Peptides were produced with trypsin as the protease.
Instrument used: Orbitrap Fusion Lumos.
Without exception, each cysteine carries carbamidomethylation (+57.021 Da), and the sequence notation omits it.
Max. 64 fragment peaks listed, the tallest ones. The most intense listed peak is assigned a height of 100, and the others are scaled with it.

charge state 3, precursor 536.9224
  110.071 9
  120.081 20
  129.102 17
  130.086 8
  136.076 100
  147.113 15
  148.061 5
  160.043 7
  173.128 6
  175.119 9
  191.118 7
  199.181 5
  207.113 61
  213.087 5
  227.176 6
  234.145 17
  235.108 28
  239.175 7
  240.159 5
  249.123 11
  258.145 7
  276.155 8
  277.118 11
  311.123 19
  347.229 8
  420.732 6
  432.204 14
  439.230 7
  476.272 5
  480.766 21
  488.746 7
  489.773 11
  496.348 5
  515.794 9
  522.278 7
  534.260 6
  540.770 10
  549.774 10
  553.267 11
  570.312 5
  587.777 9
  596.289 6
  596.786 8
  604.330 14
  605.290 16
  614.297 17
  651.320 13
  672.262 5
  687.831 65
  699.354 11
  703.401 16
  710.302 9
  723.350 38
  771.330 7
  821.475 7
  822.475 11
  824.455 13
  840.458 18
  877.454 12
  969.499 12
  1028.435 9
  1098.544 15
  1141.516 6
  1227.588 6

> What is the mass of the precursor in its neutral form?
Neutral mass: 1607.745 Da; formula: (m/z − 1.00728) × 3.

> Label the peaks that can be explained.
110.07: imm(H)
120.08: imm(F)
129.10: y1-H2O
130.09: y1-NH3
136.08: imm(Y)
147.11: y1
207.11: a2
234.15: y2
235.11: b2
249.12: internal-FE-CO
277.12: internal-FE
347.23: y3
420.73: y7^2
476.27: y4
540.77: y9-H2O^2
549.77: y9^2
604.33: y5
605.29: y10-H2O^2
614.30: y10^2
687.83: y11^2
703.40: y6
723.35: y12^2
840.46: y7
969.50: y8
1098.54: y9
1227.59: y10

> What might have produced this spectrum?
1. YAFEEEHVQELSK 0.99

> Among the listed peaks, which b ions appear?
b2.

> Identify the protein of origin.
RHO GTPase-activating protein RGD1 (RGD1, P38339), residues 70 to 82.

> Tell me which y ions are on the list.
y1, y2, y3, y4, y5, y6, y7, y8, y9, y10, y11 and y12.

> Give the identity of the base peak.
m/z 136.076: imm(Y), the immonium ion of tyrosine.